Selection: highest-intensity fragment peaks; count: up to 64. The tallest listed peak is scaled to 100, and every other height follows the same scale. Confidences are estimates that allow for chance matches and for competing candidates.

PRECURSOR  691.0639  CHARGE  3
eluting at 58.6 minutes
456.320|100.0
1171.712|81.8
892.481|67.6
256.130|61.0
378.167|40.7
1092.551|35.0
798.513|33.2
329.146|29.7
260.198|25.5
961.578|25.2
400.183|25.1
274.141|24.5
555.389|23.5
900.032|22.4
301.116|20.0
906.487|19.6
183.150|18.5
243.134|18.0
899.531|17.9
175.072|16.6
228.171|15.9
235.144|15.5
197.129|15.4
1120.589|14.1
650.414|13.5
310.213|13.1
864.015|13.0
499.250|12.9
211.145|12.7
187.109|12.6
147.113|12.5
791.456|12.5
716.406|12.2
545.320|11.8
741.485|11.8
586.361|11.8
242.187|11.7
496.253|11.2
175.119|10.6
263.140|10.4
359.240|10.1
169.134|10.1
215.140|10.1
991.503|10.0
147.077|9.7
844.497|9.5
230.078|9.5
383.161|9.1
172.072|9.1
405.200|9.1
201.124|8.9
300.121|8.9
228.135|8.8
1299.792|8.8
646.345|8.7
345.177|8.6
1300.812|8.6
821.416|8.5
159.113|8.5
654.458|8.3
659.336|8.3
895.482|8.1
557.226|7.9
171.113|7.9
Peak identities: {"456.320": "y4", "1171.712": "y11", "256.130": "b3-H2O", "798.513": "y8", "329.146": "NDV internal", "260.198": "y2", "961.578": "y9", "400.183": "VAND internal", "274.141": "b3", "555.389": "y5", "900.032": "y17++ isotope", "301.116": "AND internal", "183.150": "PI-CO internal", "899.531": "y17++", "175.072": "b2", "228.171": "VK internal", "197.129": "VP internal", "650.414": "y12++", "310.213": "PVL internal", "864.015": "y16++", "211.145": "PI internal", "187.109": "SV internal", "147.113": "y1", "741.485": "y7", "586.361": "y11++", "242.187": "y2-H2O", "169.134": "VP-CO internal", "147.077": "a2", "230.078": "ND internal", "345.177": "b4", "159.113": "SV-CO internal", "654.458": "y6", "557.226": "b6-NH3", "171.113": "VA internal"}
First choice: SSVANDVVKPIYGSVVPVLK 99%
Modifications: none | Elemental formula: C95H159N23O28 | Theoretical neutral mass: 2070.1725 Da | Share of listed intensity explained: 63% | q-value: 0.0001 | Order not fixed by the main ion series: N5-V8, P10-I11, P17-V18

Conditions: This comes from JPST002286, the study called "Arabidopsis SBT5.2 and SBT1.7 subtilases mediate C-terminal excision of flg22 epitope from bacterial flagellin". The study sought Arabidopsis apoplastic proteases that cleave bacterial flagellin at the C-terminus of the flg22 epitope. Proteins secreted into submerged culture medium were separated by native two-dimensional electrophoresis, active gel pieces were found with a fluorescence-quenching substrate and identified by in-gel digestion proteomics. Flagellin digests made with medium from wild-type and subtilase mutant plants were compared, and the leaf apoplast proteome was compared with the submerged culture medium proteome. Apoplastic fluid or o-chlorophenol-extracted culture medium proteins (or gel pieces) reduced with TCEP, alkylated, Lys-C/trypsin digested, C18 desalted; flagellin digests extracted without trypsin. Nano-LC C18, Q Exactive DDA, HCD top10. Sample details: organism: Arabidopsis thaliana; strain: Columbia; material: submerged culture medium; genotype: wild type; medium: B5 liquid medium with 1% sucrose; extract: Lys-C/trypsin digest. The protease here was trypsin. Note that the data were acquired on Q Exactive with HCD fragmentation.